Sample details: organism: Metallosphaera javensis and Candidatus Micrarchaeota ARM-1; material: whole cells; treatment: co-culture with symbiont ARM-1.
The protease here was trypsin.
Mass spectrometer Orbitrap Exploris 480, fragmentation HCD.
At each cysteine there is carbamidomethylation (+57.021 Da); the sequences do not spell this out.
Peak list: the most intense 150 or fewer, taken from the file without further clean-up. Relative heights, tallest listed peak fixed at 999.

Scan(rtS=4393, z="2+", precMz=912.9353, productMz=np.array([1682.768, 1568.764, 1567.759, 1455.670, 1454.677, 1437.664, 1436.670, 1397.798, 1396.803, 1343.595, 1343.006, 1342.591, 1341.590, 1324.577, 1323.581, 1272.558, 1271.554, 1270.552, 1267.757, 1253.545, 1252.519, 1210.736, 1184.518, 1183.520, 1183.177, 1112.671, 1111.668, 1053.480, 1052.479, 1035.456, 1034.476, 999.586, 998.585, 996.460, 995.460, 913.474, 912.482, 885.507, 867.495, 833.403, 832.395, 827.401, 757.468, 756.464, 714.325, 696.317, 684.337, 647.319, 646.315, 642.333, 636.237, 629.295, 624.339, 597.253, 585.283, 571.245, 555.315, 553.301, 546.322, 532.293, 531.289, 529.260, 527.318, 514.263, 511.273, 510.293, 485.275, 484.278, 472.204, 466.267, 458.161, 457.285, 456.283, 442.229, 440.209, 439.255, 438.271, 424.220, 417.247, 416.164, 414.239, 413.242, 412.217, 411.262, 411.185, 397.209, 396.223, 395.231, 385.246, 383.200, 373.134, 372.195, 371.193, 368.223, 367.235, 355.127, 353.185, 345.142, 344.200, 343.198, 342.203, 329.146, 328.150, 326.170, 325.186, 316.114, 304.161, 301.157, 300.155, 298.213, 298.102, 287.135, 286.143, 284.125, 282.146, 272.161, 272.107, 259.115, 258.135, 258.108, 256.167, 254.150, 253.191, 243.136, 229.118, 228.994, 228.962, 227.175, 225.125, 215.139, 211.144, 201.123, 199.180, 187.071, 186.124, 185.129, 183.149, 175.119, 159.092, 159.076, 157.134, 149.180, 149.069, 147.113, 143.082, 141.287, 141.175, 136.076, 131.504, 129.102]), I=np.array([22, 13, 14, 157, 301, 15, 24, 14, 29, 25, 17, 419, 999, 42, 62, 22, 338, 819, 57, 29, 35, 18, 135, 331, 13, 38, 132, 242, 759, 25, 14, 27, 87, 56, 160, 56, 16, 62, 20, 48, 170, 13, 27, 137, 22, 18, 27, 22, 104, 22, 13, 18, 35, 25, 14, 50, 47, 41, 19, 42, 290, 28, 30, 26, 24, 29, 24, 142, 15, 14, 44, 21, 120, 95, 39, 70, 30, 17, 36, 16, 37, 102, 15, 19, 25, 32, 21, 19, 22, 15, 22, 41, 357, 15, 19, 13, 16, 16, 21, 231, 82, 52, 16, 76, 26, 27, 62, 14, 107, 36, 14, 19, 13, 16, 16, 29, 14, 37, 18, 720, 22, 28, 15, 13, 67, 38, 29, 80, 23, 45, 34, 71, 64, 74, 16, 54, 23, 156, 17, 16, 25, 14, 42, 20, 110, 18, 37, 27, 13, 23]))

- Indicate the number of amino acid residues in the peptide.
  16 residues long.

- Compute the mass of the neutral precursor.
  The calculation (m/z − 1.00728) × 2 returns 1823.856 Da.

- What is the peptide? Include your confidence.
  AADLLASMGYWDNIER, secure

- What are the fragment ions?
  y1: 175.12
y2: 304.16
y3: 417.25
y4: 531.29
y5: 646.32
y6: 832.40
y7: 995.46
y8: 1052.48
y9: 1183.52
y10: 1270.55
y11: 1341.59
y12: 1454.68
y13: 1567.76
b2: 143.08
b3: 258.11
b4: 371.19
b5: 484.28
b6: 555.32
y2-NH3: 287.14
y4-NH3: 514.26
y5-NH3: 629.30
y8-H2O: 1034.48
y8-NH3: 1035.46
y11-H2O: 1323.58
y12-H2O: 1436.67
b4-H2O: 353.19
b5-H2O: 466.27
b7-H2O: 624.34
a4: 343.20
a5: 456.28
a6: 527.32
internal-LA-CO: 157.13
internal-AS: 159.08
internal-LA: 185.13
internal-AD: 187.07
internal-LL-CO: 199.18
internal-DL-CO: 201.12
internal-IE-CO: 215.14
internal-IE-H2O: 225.13
internal-LL: 227.18
internal-DL: 229.12
internal-IE: 243.14
internal-LAS-H2O: 254.15
internal-LAS: 272.16
internal-LLA: 298.21
internal-ADL: 300.16
internal-DLL: 342.20
internal-LLAS: 385.25
internal-ADLL: 413.24
internal-DNIE: 472.20
Y immonium: 136.08
W immonium: 159.09
internal-ADL 13C: 301.16
a4 13C: 344.20
b4 13C: 372.20
a5 13C: 457.29
y4 13C: 532.29
y5 13C: 647.32
y6 13C: 833.40
y7 13C: 996.46
y8 13C: 1053.48
y9 13C: 1184.52
y10 13C: 1271.55
y10 13C2: 1272.56
y11-H2O 13C: 1324.58
y11 13C: 1342.59
y11 13C2: 1343.60
y12-H2O 13C: 1437.66
y12 13C: 1455.67
y13 13C: 1568.76

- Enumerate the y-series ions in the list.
  y1, y2, y3, y4, y5, y6, y7, y8, y9, y10, y11, y12 and y13.

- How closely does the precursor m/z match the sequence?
  Expected m/z 912.9329; deviation +2.6 ppm.

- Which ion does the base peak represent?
  The peak at m/z 1341.590 belongs to y11, i.e. the last 11 residues (ASMGYWDNIER), charge 1+.